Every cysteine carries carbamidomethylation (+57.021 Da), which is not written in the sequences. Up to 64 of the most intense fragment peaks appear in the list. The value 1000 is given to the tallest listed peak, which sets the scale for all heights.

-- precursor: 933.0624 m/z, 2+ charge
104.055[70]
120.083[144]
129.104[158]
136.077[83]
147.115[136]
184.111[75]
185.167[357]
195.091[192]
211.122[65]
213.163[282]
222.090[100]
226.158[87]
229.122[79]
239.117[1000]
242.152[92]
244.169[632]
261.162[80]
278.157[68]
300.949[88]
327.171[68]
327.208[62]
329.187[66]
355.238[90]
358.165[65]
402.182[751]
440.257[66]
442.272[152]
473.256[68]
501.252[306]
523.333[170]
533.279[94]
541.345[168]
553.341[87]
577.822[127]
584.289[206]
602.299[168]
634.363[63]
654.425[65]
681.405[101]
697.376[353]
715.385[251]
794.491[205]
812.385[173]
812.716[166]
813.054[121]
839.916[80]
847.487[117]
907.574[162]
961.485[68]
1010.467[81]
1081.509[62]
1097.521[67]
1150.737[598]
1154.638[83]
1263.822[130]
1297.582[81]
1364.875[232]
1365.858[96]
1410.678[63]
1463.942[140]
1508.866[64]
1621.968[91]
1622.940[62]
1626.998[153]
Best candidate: THYVTLPTQIIQLIPK [99%]
Share of listed intensity explained: 62%; Backbone bonds with an ion: 10 of 15; From protein: ADP-dependent (S)-NAD(P)H-hydrate dehydratase (nnrD, A0AAW9K2G0)
What each peak is: {"b2": 239.117, "b3": 402.182, "y2": 244.169, "y10": 1150.737, "b6-H2O": 697.376, "b4": 501.252, "b6": 715.385, "y12": 1364.875, "b5-H2O": 584.289, "b5": 602.299, "y1-H2O": 129.104, "y14": 1626.998, "y13": 1463.942, "y1": 147.115, "y11": 1263.822, "b10²⁺": 577.822, "int PTQIIQ": 681.405, "int QI": 242.152, "b14": 1621.968, "int QII": 355.238, "int PTQII": 553.341, "y2-H2O": 226.158, "b10": 1154.638, "imm(Y)": 136.077, "int PTQ": 327.171, "a4": 473.256, "int LPTQ": 440.257, "a2": 211.122, "b13": 1508.866, "b11²⁺": 634.363}

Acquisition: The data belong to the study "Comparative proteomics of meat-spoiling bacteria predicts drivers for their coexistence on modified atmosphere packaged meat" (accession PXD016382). Sample details: material: bacterial cells; medium: meat simulation medium; time: exponential growth phase. Proteins were subjected to digestion with trypsin. Spectra from Q Exactive HF-X, fragmentation method HCD.